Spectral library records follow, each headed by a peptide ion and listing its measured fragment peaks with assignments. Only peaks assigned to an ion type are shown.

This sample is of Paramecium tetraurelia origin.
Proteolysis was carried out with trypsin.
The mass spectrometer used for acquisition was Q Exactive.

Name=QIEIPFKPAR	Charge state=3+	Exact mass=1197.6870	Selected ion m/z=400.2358
# mz	rel. int.	Annotation
120.082	15	immonium F
325.198	3	y3-H2O
343.209	80	y3
358.216	100	y6 2+
373.222	5	internal PFK
414.758	4	y7 2+
466.269	33	b4-H2O
470.275	8	y8-H2O 2+
471.305	40	y4
563.321	5	b5-H2O
618.372	37	y5
710.385	5	b6-H2O
715.425	52	y6
Chance of being right: 99%

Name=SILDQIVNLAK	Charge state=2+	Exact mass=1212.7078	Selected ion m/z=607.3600
# mz	rel. int.	Annotation
129.103	19	y1-H2O
147.113	9	y1
173.129	100	a2
201.124	45	b2
218.150	9	y2
327.202	6	internal IVN
357.176	18	internal LDQ
445.278	18	y4
544.343	16	y5
657.426	13	y6
768.458	6	y7-NH3
785.476	16	y7
900.506	33	y8
1013.592	29	y9
Chance of being right: 99%